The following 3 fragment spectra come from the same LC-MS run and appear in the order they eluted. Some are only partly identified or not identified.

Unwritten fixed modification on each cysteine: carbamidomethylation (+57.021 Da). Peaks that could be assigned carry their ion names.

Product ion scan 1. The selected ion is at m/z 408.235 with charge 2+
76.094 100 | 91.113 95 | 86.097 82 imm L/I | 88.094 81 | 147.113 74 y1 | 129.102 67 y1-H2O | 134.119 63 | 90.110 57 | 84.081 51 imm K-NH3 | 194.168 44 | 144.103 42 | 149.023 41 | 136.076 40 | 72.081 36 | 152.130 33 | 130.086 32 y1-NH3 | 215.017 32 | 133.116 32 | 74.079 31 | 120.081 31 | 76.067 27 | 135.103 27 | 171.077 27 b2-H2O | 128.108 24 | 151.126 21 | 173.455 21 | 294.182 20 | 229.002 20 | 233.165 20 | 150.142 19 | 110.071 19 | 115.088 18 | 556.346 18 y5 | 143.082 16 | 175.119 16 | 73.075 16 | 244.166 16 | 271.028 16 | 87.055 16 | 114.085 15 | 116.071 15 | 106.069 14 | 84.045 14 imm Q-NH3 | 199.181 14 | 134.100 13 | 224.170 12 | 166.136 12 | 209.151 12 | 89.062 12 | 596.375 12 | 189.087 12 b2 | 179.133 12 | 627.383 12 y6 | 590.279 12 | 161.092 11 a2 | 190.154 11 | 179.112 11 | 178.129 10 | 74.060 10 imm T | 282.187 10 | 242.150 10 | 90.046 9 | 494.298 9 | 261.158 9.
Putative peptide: STAPALQK
Estimated probability: 30%

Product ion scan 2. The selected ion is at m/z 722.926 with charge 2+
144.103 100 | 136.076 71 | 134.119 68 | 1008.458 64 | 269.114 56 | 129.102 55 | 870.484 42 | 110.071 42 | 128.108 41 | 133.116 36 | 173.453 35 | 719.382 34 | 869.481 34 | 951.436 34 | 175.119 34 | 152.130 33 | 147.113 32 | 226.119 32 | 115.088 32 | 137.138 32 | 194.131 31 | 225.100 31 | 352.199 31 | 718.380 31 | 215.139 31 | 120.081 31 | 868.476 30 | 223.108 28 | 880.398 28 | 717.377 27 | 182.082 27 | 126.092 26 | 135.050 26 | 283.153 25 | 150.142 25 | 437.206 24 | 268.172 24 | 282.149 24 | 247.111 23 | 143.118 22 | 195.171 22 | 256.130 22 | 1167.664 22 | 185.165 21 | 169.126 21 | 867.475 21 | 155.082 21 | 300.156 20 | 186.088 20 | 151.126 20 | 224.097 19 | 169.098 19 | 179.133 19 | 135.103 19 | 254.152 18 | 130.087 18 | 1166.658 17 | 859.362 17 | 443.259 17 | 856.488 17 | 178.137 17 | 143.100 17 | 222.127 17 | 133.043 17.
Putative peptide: none found

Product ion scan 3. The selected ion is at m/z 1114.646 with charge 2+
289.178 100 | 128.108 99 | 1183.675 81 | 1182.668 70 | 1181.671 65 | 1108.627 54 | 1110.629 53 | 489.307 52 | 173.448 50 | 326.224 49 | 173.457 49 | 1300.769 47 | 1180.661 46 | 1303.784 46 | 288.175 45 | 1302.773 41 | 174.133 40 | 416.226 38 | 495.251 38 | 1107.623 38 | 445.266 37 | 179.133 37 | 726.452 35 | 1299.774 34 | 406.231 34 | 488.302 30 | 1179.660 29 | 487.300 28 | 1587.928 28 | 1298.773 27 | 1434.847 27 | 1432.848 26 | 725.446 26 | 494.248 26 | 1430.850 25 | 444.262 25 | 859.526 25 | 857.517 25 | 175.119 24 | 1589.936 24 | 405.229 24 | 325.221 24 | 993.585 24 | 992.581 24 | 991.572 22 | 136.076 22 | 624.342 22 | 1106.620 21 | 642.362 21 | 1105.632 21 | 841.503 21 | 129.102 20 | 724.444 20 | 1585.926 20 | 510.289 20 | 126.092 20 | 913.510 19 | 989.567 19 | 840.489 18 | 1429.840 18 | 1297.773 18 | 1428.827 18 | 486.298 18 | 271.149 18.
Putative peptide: none found

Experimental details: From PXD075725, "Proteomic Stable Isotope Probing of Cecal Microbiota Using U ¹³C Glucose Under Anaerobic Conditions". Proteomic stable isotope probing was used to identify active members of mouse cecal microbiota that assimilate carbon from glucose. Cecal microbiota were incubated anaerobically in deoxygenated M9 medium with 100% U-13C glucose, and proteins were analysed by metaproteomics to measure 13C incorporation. The peptides result from digestion with trypsin. Mass spectrometer: Orbitrap Fusion Lumos. Fragmentation method: HCD.